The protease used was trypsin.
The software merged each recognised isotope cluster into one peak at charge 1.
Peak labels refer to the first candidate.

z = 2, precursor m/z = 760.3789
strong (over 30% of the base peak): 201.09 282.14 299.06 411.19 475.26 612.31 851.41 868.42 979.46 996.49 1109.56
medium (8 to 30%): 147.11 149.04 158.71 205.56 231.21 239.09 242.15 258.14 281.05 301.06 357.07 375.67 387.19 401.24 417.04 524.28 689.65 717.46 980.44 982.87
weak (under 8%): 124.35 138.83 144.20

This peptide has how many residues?
The peptide is 13 residues long.

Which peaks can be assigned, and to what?
m/z 147.11: y1 +K
m/z 475.26: y4 +AQE
m/z 612.31: y5 +H
m/z 868.42: y7 +QQ
m/z 996.49: y8 +Q
m/z 1109.56: y9 +L
m/z 282.14: b3 +(-17.03)-QVA
m/z 411.19: b4 +E
m/z 258.14: y2-H2O
m/z 387.19: y3-NH3
m/z 851.41: y7-NH3
m/z 979.46: y8-NH3
m/z 201.09: int AE
m/z 242.15: int LQ

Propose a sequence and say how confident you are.
(-17.03)-QVAELQQQHAQEK
Match confidence: 0.99
Next best: none

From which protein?
Huntington interacting protein related 1 isoform X1 (LOC113501983, A0A7E5WEL9, Trichoplusia ni), residues 612 to 624.

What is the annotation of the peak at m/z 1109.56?
It is y9 at m/z 1109.56: the last 9 residues (LQQQHAQEK), charge 1+.

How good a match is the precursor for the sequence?
The calculated m/z comes out at 760.3786, for an error of +0.4 ppm.

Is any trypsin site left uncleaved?
It has none.